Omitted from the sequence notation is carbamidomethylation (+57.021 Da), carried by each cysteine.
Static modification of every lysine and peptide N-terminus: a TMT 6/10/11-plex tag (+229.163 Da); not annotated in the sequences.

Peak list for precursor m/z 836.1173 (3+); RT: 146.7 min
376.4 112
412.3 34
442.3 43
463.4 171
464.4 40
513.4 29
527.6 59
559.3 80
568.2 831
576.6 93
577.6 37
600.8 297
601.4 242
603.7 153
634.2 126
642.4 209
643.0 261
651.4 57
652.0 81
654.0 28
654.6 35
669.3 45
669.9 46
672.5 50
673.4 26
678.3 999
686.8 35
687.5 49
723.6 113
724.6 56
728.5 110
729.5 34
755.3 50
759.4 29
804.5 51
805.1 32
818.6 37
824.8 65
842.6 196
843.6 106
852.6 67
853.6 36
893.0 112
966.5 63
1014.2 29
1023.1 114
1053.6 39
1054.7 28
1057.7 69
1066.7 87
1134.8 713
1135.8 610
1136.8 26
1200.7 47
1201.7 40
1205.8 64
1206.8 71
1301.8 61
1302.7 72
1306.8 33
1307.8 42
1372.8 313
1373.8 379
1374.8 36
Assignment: QEIQNPNFTAPGQEFLSK
Match confidence: 0.99
Next best: none
Calculated monoisotopic mass: 2505.3269 Da | Precursor error: +1.3 ppm | Cleavages seen: 11 of 17 | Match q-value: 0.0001 | From protein: Breast cancer type 2 susceptibility protein (BRCA2, P51587) | Protein positions: 2342-2359 | Taxon: Homo sapiens | Neutral mass: 2505.330 Da | Stretches of unproven order: Q1-Q4, P6-N7, P11-Q13
Peak assignments:
- 376.4: y1
- 463.4: y2
- 464.4: y2 isotope
- 568.2: y8 2+
- 576.6: y3
- 577.6: y3 isotope
- 603.7: y9 2+
- 642.4: b9-H2O 2+
- 654.0: y10 2+
- 678.3: b10-H2O 2+
- 723.6: y4
- 724.6: y4 isotope
- 728.5: b4
- 729.5: b4 isotope
- 842.6: b5
- 843.6: b5 isotope
- 852.6: y5
- 853.6: y5 isotope
- 1053.6: b7
- 1054.7: b7 isotope
- 1134.8: y8
- 1135.8: y8 isotope
- 1200.7: b8
- 1201.7: b8 isotope
- 1205.8: y9
- 1301.8: b9
- 1306.8: y10
- 1372.8: b10

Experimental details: The sample is from Homo sapiens. Peptides were generated by digestion with trypsin. Instrument: Orbitrap Fusion Lumos (fragmentation by CID). Low-resolution MS/MS; allow 0.5 m/z on fragment masses.